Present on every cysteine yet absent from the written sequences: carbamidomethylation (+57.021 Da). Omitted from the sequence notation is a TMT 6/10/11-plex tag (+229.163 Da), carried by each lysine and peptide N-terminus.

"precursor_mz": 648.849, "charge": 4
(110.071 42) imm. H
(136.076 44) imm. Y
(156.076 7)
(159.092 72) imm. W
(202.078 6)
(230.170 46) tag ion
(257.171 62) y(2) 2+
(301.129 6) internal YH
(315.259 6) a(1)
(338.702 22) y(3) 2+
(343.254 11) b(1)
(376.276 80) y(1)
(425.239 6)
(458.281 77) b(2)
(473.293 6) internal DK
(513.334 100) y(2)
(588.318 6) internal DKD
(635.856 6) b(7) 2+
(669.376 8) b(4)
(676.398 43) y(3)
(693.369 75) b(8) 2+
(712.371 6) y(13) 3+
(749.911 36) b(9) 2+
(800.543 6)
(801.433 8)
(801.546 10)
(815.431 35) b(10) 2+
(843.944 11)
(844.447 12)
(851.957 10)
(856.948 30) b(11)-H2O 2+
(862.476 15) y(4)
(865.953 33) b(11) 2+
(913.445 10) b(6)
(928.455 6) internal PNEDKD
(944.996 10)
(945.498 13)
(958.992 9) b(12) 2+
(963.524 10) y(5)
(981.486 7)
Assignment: IDPNEDKDLMTWYHK 99%
Elemental formula: C109[13C]12H185N24[15N]3O33S
Theoretical neutral mass: 2591.3662 Da
Matched intensity: 90%
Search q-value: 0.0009
Specificity: one end was not made by the enzyme
Residues the ladder does not order: P3-N4, E5-D6

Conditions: The sample analysed here came from Chryseobacterium sp. P567. Conditions of this sample: strain: WX1; material: cells; time: 24 h; medium: doxycycline degradation medium. The digest was prepared with trypsin. The fragmentation method was HCD, and the measurements were made on Orbitrap Exploris 480.